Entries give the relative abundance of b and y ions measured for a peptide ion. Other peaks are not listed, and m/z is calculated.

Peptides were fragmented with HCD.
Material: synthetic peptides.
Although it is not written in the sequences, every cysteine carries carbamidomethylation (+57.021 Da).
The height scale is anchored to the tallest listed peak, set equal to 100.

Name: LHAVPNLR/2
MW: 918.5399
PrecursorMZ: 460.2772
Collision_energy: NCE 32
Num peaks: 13
175.119 7 y1
250.153 1 y4^2+
251.150 48 b2
288.203 1 y2
322.187 20 b3
402.246 1 y3
403.735 45 y7^2+
421.256 2 b4
499.299 34 y4
598.367 26 y5
632.352 1 b6
669.404 100 y6
806.463 3 y7

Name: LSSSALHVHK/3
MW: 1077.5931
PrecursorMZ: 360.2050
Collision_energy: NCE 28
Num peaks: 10
147.113 70 y1
201.123 26 b2
284.172 45 y2
396.230 40 y7^2+
439.746 67 y8^2+
483.262 100 y9^2+
520.299 38 y4
633.383 28 y5
704.420 22 y6
791.452 28 y7

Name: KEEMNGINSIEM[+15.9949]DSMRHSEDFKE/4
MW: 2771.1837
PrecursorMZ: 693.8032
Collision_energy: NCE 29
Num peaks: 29
148.060 35 y1
258.145 7 b2
276.155 12 y2
316.639 10 b5^2+
345.150 16 b6^2+
387.187 8 b3
401.692 6 b7^2+
423.224 32 y3
458.713 5 b8^2+
502.229 32 b9^2+
518.228 9 b4
538.251 6 y4
552.892 6 y13^3+
632.271 8 b5
657.612 7 y16^3+
689.292 84 b6
714.314 6 y18^3+
754.324 9 b13^2+
754.325 9 y6
764.314 40 y12^2+
783.996 12 b20^3+
797.840 9 b14^2+
802.376 43 b7
828.835 100 y13^2+
885.377 31 y14^2+
916.419 17 b8
928.893 32 y15^2+
985.915 34 y16^2+
1003.451 21 b9

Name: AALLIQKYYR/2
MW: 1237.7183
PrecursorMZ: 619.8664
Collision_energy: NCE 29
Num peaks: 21
143.081 10 b2
175.119 11 y1
256.166 87 b3
338.182 9 y2
369.250 44 b4
379.203 4 y5^2+
435.745 15 y6^2+
482.334 9 b5
492.287 36 y7^2+
501.246 21 y3
548.829 50 y8^2+
584.348 20 y9^2+
610.392 1 b6
629.341 34 y4
738.487 1 b7
757.399 91 y5
870.483 100 y6
901.551 4 b8
983.567 49 y7
1064.614 3 b9
1096.651 14 y8

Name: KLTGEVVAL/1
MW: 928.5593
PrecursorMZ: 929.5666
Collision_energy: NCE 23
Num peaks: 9
343.234 3 b3
400.255 1 b4
529.298 15 b5
587.340 1 y6
628.366 51 b6
688.388 6 y7
727.435 100 b7
798.472 80 b8
801.472 5 y8

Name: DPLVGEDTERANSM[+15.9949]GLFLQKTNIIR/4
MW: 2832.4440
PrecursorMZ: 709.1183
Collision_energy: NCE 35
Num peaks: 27
175.119 52 y1
213.087 62 b2
288.203 9 y2
326.171 100 b3
372.740 9 y6^2+
401.287 4 y3
425.239 16 b4
436.769 3 y7^2+
482.261 3 b5
493.311 10 y8^2+
515.330 12 y4
566.846 14 y9^2+
616.378 39 y5
623.388 2 y10^2+
626.684 2 y16^3+
651.898 3 y11^2+
703.381 11 y18^3+
741.723 3 y19^3+
744.473 37 y6
784.737 3 y20^3+
803.745 31 y21^3+
836.767 17 y22^3+
872.531 34 y7
985.615 17 y8
1112.081 2 y19^2+
1132.684 12 y9
1205.113 3 y21^2+

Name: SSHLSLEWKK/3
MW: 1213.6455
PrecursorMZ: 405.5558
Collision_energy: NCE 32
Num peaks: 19
147.113 100 y1
175.071 17 b2
231.147 20 y3^2+
256.627 6 b5^2+
275.208 58 y2
312.130 57 b3
352.211 9 y5^2+
395.727 6 y6^2+
425.214 53 b4
452.269 7 y7^2+
461.287 60 y3
512.246 64 b5
520.798 9 y8^2+
564.314 10 y9^2+
590.330 38 y4
625.330 9 b6
703.414 12 y5
790.446 22 y6
903.530 9 y7

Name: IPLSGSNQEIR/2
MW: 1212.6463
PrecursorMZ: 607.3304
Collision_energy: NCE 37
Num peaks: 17
175.119 10 y1
211.144 29 b2
288.203 12 y2
324.228 1 b3
411.260 1 b4
417.246 2 y3
445.720 1 y8^2+
502.262 1 y9^2+
545.304 3 y4
550.788 10 y10^2+
659.347 4 y5
746.379 6 y6
803.401 23 y7
890.433 100 y8
926.458 1 b9
1003.517 42 y9
1100.569 14 y10